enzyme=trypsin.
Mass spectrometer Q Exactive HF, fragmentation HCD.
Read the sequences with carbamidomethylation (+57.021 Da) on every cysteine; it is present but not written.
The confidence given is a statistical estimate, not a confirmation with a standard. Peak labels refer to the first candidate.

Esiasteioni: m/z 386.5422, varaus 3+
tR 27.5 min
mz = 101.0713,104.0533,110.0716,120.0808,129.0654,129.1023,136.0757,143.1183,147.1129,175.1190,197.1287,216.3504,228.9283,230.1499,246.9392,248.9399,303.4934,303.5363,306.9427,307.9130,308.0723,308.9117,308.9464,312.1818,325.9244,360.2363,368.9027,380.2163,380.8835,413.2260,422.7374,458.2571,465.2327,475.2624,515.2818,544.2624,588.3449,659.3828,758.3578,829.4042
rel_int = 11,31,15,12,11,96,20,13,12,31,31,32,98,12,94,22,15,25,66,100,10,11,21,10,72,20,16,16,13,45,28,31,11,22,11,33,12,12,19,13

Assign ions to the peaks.
  175.1190 y1 +R
  312.1818 y2 +H
  413.2260 y3 +T
  544.2624 y4 +M
  758.3578 y6 +DV
  829.4042 y7 +A
  230.1499 b2 +TK
  515.2818 b5 +VAD
  104.0533 M immonium
  110.0716 H immonium

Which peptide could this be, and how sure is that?
  TKVADVMTHR - 99%

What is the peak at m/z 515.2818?
Ion b5 is the peak at m/z 515.2818: the first 5 residues (TKVAD), charge 1+.

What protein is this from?
Tail sheath protein C-terminal domain-containing protein (DFP98_11137, A0A3D9JRB2, Cohnella phaseoli), residues 350 to 359.

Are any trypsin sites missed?
It contains 1, located after K2.